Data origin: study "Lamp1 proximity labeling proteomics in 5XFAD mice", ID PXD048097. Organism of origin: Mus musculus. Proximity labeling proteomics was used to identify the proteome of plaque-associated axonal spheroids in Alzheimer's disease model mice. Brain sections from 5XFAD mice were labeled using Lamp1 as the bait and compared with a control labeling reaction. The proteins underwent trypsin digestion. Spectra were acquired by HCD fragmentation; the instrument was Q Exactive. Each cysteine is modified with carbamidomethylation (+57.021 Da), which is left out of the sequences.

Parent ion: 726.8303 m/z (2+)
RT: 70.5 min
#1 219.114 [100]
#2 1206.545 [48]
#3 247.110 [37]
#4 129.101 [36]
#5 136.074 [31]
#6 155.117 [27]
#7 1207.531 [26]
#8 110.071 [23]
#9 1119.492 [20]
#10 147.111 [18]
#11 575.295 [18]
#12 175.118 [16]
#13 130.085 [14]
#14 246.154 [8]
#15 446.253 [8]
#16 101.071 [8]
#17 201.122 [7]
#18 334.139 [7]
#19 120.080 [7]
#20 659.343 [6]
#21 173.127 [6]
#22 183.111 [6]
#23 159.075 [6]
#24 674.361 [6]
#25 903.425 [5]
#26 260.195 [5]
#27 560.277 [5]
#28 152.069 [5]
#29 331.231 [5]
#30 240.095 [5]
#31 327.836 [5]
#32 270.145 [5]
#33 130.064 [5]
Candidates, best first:
* M(+15.99)VSSEDNVEDALK	99%
Mods: oxidation on M1
Formula: C58H97N15O26S
Monoisotopic mass: 1451.6450 Da
Precursor mass error: +0.7 ppm
Matched intensity: 63%
Cleavages seen: 9 of 12
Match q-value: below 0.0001
Source protein: Double zinc ribbon and ankyrin repeat-containing protein 1 (Dzank1, Q8C008)
Location: 109-121
Order taken from the database: M1-V2, S4-E5, D6-N7
What each peak is: y1+ = 147.111; y2+ = 260.195; y3+ = 331.231; y4+ = 446.253; y5+ = 575.295; y6+ = 674.361; y8+ = 903.425; y10+ = 1119.492; y11+ = 1206.545; b2+ = 247.110; b3+ = 334.139; y1-H2O+ = 129.101; y1-NH3+ = 130.085; b2-CH4SO+ = 183.111; b3-CH4SO+ = 270.145; a2+ = 219.114